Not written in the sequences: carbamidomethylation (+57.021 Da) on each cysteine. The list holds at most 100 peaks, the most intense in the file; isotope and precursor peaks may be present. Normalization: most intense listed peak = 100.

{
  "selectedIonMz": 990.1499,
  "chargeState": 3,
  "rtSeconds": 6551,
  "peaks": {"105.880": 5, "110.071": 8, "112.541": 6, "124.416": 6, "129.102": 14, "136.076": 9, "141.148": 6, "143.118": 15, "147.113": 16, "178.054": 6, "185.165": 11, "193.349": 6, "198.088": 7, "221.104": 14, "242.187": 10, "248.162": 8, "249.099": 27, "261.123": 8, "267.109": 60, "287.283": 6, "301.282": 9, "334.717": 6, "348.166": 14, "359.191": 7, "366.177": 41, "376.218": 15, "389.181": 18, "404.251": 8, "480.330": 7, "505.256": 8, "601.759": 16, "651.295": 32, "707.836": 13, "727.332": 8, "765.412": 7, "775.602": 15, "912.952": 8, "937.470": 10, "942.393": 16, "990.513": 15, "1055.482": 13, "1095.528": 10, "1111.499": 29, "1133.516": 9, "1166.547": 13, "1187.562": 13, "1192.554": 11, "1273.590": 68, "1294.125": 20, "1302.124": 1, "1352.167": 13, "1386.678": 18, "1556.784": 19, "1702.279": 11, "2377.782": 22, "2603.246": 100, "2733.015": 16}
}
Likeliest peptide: EHVFNEADLNKDGLISYEEFLEQTK, 99%
Mods: none
Elemental formula: C132H198N32O46
Monoisotopic mass: 2967.4138 Da
Mass error: +4.7 ppm
Share of listed intensity explained: 52%
From protein: Nucleobindin-2 (LOC408600, A0A7M7III5)
Location: 289-313
Stretches of unproven order: E1-H2, F4-D8, N10-D12, G13-L14, S16-E19, F20-L21
Peak labels:
m/z 147.11: y(1)
m/z 248.16: y(2)
m/z 376.22: y(3)
m/z 505.26: y(4)
m/z 765.41: y(6)
m/z 1273.59: y(10)
m/z 1386.68: y(11)
m/z 1556.78: y(13)
m/z 2603.25: y(22)
m/z 1302.12: y(22)++
m/z 267.11: b(2)
m/z 366.18: b(3)
m/z 942.39: b(8)
m/z 1055.48: b(9)
m/z 129.10: y(1)-H2O
m/z 359.19: y(3)-NH3
m/z 249.10: b(2)-H2O
m/z 348.17: b(3)-H2O
m/z 110.07: immonium H
m/z 136.08: immonium Y

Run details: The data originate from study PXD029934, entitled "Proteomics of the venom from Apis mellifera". The sample originates from Apis mellifera. Proteo-transcriptomic and comparative genomic study of the origin of bee venom genes across hymenopteran genomes. This dataset holds a single shotgun proteomics run of crude honeybee venom used to validate transcriptome-predicted venom proteins. Recorded for this sample: material: crude venom. Digestion: trypsin. Analysis was carried out on Q Exactive HF-X.